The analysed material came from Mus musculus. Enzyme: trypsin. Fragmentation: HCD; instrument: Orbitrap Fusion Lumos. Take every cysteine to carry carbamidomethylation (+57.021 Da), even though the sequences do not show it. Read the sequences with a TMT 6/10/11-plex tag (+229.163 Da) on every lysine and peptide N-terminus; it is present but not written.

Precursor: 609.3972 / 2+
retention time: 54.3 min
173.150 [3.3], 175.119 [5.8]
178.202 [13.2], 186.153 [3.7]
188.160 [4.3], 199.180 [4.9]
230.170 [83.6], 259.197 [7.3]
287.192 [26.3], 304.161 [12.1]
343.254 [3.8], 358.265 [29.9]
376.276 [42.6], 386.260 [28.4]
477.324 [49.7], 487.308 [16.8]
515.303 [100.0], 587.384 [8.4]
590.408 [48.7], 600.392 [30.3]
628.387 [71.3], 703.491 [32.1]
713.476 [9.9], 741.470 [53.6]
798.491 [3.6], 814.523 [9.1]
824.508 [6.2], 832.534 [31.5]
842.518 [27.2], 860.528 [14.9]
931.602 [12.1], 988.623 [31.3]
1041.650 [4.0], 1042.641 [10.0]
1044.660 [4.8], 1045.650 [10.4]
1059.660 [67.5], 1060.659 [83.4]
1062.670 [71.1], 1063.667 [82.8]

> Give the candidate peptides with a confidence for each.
{"GVEILTK": "almost certain"}

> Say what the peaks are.
230.170 [cleaved tag], 259.197 [a1], 287.192 [b1], 358.265 [a2], 376.276 [y1], 386.260 [b2], 477.324 [y2], 487.308 [a3], 515.303 [b3], 590.408 [y3], 600.392 [p-18^2], 628.387 [b4], 703.491 [y4], 713.476 [a5], 741.470 [b5], 814.523 [y5-18], 824.508 [b6-18], 832.534 [y5], 842.518 [b6], 931.602 [y6]

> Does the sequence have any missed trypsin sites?
No missed sites.

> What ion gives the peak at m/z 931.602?
The identity of the m/z 931.602 peak is y6: the last 6 residues (VEILTK), charge 1+.

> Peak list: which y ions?
y1, y2, y3, y4, y5 and y6.